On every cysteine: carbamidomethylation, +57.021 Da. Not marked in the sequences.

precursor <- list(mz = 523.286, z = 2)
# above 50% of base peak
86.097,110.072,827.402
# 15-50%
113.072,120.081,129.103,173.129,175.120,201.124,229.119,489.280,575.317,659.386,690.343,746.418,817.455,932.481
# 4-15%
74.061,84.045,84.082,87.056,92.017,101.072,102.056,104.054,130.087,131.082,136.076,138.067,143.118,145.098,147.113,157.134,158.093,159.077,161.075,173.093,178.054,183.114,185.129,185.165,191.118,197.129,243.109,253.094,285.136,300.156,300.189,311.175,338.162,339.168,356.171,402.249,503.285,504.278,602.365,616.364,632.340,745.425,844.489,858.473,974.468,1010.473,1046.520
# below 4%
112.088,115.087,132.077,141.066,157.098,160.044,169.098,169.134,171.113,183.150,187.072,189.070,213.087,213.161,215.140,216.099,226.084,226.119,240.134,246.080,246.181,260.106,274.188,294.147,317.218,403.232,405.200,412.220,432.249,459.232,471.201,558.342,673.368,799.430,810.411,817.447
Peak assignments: y1 +R 175.120, y2 +V 274.188, y4 +GA 402.249, y5 +S 489.280, y6 +L 602.365, y7 +G 659.386, y8 +S 746.418, y9 +A 817.455, y10 +D 932.481, b2 +LD 229.119, b3 +A 300.156, y1-NH3 158.093, a2 201.124, internal ASG 216.099, imm(L/I) 86.097, imm(R-NH3) 112.088
Top hit: LDASGLSGAVR - 0.99
Formula: C43H76N14O16
Theoretical neutral mass: 1044.5564 Da
Explained intensity: 34%
Backbone bonds with an ion: 9 of 10
Source protein: Large membrane protein (SRIMR7_30230, A0ABY3Z818)
Organism: Streptomyces rimosus
Precursor neutral mass: 1044.557 Da

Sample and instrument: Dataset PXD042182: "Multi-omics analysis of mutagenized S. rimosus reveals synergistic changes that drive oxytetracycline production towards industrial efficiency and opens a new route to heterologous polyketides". Origin (species): Streptomyces rimosus subsp. rimosus. The sample: material: cells. Digest: trypsin. These spectra were measured on Q Exactive HF. Fragment m/z values are singly charged equivalents where a charge could be assigned, and as recorded otherwise.